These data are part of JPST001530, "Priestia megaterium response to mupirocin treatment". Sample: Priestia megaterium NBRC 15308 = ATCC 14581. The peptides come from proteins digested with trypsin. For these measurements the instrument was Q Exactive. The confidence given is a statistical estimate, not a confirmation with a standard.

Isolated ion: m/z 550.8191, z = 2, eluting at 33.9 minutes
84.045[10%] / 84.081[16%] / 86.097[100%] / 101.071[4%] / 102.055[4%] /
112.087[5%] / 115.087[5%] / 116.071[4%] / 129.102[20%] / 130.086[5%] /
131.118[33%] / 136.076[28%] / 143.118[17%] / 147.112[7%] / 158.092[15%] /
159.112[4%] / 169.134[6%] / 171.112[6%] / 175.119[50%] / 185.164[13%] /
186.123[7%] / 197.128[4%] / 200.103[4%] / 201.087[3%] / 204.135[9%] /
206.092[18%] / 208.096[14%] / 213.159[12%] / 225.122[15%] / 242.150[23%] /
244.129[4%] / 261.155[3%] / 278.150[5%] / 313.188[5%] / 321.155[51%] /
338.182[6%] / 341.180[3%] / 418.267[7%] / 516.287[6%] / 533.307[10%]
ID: LQAAEAVTIGK
Posterior probability: 99%
PTMs: none; Precursor error: -0.1 ppm; Intensity explained: 41%; Backbone bonds with an ion: 5 of 10; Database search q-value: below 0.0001; Order taken from the database: L1-Q2, A4-V7, T8-I9
Ions assigned: 147.112 is y1, 204.135 is y2, 418.267 is y4, 242.150 is b2, 313.188 is b3, 129.102 is y1-H2O, 130.086 is y1-NH3, 186.123 is y2-H2O, 225.122 is b2-NH3, 84.045 is E-H2O immonium, 84.081 is K-NH3 immonium, 86.097 is L/I immonium, 101.071 is Q immonium, 102.055 is E immonium